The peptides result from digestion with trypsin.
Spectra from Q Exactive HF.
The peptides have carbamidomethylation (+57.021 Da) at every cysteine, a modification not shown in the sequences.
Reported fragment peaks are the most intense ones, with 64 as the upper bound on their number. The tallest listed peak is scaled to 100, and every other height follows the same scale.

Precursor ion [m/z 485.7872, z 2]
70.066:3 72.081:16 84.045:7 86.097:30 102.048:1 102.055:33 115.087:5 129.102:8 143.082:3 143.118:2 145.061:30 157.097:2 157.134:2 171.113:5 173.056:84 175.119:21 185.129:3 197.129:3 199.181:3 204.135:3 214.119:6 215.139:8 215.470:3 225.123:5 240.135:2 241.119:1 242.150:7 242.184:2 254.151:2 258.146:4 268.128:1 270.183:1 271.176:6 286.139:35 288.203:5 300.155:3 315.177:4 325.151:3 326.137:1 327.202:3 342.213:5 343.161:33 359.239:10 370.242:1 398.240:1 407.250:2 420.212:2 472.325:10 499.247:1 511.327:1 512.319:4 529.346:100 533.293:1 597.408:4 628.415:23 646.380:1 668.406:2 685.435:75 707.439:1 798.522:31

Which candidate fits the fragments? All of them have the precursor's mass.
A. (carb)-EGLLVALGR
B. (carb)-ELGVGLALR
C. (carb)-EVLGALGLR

Final answer: B, (carb)-ELGVGLALR. Matched b and y ions by option: 5 for A, 12 for B and 5 for C.

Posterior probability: 90%
What each peak is: y1 = 175.12, y2 = 288.20, y3 = 359.24, y4 = 472.33, y5 = 529.35, y6 = 628.42, y7 = 685.44, y8 = 798.52, b1 = 173.06, b2 = 286.14, b3 = 343.16, b5 = 499.25, y2-NH3 = 271.18, y3-NH3 = 342.21, y5-NH3 = 512.32, y7-NH3 = 668.41, b2-H2O = 268.13, b3-H2O = 325.15, a1 = 145.06, a2 = 258.15, internal-GV-CO = 129.10, internal-LG-CO = 143.12, internal-GV = 157.10, internal-LA-CO = 157.13, internal-LG = 171.11, internal-LA = 185.13, internal-GVG = 214.12, internal-GLA = 242.15, internal-LGV = 270.18, internal-LGVG = 327.20, immonium V = 72.08, immonium E-H2O = 84.05, immonium L/I = 86.10, immonium E = 102.06